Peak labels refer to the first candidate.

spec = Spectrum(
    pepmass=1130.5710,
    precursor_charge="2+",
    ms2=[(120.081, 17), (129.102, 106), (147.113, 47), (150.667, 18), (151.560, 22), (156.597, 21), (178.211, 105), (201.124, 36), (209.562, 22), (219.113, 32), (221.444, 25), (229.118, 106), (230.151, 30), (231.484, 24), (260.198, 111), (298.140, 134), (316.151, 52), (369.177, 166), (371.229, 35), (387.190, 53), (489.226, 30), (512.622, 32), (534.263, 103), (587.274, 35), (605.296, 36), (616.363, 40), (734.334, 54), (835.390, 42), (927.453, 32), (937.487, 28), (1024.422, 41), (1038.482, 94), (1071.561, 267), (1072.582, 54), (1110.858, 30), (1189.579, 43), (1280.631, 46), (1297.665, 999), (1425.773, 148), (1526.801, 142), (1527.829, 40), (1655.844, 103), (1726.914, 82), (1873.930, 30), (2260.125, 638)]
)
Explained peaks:
m/z 120.081: immonium F
m/z 129.102: y1-H2O+
m/z 147.113: y1+
m/z 201.124: a2+
m/z 219.113: int. AF
m/z 229.118: b2+
m/z 230.151: int. TK
m/z 260.198: y2+
m/z 298.140: b3-H2O+
m/z 316.151: b3+
m/z 369.177: b4-H2O+
m/z 371.229: y3-H2O+
m/z 387.190: b4+
m/z 534.263: b5+
m/z 587.274: b6-H2O+
m/z 605.296: b6+
m/z 616.363: y5+
m/z 734.334: b7+
m/z 835.390: b8+
m/z 927.453: b17-H2O++
m/z 937.487: y16++
m/z 1071.561: y9+
m/z 1189.579: b11+
m/z 1280.631: y11-NH3+
m/z 1297.665: y11+
m/z 1425.773: y12+
m/z 1526.801: y13+
m/z 1655.844: y14+
m/z 1726.914: y15+
m/z 1873.930: y16+
m/z 2260.125: precursor+
Sequence: DLSAFAETKPEPQTENLEIK (confidence 99%)
PTMs: none
Elemental formula: C99H158N24O36
Monoisotopic mass: 2259.1271 Da
Explained intensity: 87%
Bond coverage: 12 of 19
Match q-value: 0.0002
Source protein: N-terminal amino-acid N(alpha)-acetyltransferase NatA (LOC113501257, A0A7E5WD85)

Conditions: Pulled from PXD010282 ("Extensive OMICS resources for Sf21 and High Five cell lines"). The study covers Spodoptera frugiperda and Trichoplusia ni. Recorded for this sample: strain: High Five; material: cells; extract: tryptic peptides, high pH reversed-phase prefractionated; method: MaxQuant Andromeda peak list, HCD FTMS. Proteolysis: trypsin. Multiply charged fragments may be listed at their singly charged m/z, since the data were charge-deconvoluted.